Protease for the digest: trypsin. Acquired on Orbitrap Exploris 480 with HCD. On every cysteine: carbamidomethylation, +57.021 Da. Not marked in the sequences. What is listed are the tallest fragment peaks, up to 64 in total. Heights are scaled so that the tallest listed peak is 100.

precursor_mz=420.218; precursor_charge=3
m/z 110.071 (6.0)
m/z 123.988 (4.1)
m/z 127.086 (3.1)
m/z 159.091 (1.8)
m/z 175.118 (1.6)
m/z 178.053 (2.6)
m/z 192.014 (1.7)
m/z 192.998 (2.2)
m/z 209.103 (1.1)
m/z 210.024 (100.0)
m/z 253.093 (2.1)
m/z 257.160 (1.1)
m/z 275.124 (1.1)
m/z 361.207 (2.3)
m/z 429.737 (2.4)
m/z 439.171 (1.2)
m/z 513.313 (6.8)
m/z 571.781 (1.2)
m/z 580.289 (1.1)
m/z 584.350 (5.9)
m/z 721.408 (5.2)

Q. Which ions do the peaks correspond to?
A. 175.118 is y1 +R; 513.313 is y4 +PQL; 257.160 is y4²⁺; 584.350 is y5 +A; 721.408 is y6 +H; 361.207 is y6²⁺; 429.737 is y7²⁺ +H; 580.289 is y9²⁺ +WD; 571.781 is y9-NH3²⁺; 439.171 is int WDH; 110.071 is imm H; 159.091 is imm W

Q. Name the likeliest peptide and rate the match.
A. VWDHHAPQLR
Probability correct: 0.99

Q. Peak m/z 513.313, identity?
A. The ion at m/z 513.313 is y4, corresponding to the last 4 residues (PQLR), charge 1+.

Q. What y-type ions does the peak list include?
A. y1, y4, y5, y6, y7 and y9.

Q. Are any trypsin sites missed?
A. No missed cleavages.

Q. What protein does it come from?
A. Cruciferin BnC1 (BnC1, P33523, Brassica napus), residues 53 to 62 (shared; other genes: 20).